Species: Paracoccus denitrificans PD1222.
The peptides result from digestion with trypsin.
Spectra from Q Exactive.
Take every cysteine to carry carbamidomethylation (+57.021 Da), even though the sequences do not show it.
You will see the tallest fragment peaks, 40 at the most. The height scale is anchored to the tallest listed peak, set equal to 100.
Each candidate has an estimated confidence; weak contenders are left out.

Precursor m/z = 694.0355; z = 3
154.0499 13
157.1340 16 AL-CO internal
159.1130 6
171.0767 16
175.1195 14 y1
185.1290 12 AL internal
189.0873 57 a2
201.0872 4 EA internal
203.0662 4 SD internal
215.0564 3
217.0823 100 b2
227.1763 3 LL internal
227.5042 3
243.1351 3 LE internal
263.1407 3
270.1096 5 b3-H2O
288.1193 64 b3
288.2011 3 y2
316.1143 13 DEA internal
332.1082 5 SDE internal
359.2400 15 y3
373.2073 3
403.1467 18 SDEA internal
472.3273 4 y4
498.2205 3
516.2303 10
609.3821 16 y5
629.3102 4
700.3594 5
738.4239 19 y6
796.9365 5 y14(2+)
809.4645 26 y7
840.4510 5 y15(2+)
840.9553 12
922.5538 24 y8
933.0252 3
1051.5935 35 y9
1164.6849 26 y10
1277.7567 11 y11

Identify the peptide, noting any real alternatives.
SEALSDEALLELAEHIALR
Probability correct: 0.99

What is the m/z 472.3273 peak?
For m/z 472.3273, the assignment is y4: the last 4 residues (IALR), charge 1+.

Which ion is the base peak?
For m/z 217.0823, the assignment is b2: the first 2 residues (SE), charge 1+.

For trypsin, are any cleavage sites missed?
None present.